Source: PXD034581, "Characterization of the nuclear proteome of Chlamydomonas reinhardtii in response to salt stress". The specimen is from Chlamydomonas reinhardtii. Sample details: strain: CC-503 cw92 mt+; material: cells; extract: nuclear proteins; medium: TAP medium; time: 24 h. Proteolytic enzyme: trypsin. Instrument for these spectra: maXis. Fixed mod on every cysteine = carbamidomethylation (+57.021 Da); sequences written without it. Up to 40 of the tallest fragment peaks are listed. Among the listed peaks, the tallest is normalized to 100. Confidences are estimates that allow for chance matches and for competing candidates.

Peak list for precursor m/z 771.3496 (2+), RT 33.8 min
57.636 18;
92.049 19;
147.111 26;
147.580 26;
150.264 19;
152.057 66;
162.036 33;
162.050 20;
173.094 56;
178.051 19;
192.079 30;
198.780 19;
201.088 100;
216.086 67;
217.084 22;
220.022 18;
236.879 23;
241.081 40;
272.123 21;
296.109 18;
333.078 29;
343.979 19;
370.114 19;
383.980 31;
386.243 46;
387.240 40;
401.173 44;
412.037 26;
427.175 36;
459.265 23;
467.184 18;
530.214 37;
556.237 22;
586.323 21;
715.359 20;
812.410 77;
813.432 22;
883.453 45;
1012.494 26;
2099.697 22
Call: AEAEEEAPEEAPAAK, probability 99%
Formula: C64H100N16O28 | Calculated mass: 1540.6893 Da | Cleavages seen: 10 of 14
Fragment matches: y1 = 147.111, a2 = 173.094, b2 = 201.088, b3 = 272.123, y4 = 386.243, b4 = 401.173, b5 = 530.214, y6 = 586.323, y7 = 715.359, y8 = 812.410, y9 = 883.453, y10 = 1012.494